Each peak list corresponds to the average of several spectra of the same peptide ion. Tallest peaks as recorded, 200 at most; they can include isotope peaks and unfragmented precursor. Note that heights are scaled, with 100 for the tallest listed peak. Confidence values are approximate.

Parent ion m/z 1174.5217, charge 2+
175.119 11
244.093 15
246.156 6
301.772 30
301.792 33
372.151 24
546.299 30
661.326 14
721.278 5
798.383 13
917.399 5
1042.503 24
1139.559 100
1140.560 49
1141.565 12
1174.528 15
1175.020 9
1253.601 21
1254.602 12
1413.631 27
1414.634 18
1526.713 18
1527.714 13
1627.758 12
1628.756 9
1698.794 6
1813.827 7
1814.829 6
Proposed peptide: NEQYDATLC(cam)NPPFHDSAAAAR (99%)
Modifications: carbamidomethylation on C9 | Molecular formula: C99H146N30O35S | Theoretical neutral mass: 2347.0288 Da | Explained intensity: 88% | Bonds covered: 15 of 20 | Species: Escherichia coli
Matched peaks:
y1: 175.12
b2: 244.09
y2: 246.16
b3: 372.15
y6: 546.30
y7: 661.33
b6: 721.28
y8: 798.38
b8-H2O: 917.40
y10: 1042.50
y11: 1139.56
y11 isotope: 1140.56
y11 2nd isotope: 1141.57
parent++: 1174.53
parent++ isotope: 1175.02
y12: 1253.60
y12 isotope: 1254.60
y13: 1413.63
y13 isotope: 1414.63
y14: 1526.71
y14 isotope: 1527.71
y15: 1627.76
y15 isotope: 1628.76
y16: 1698.79
y17: 1813.83
y17 isotope: 1814.83

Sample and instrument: Sampled organism(s): Escherichia coli. Fragmentation technique: HCD.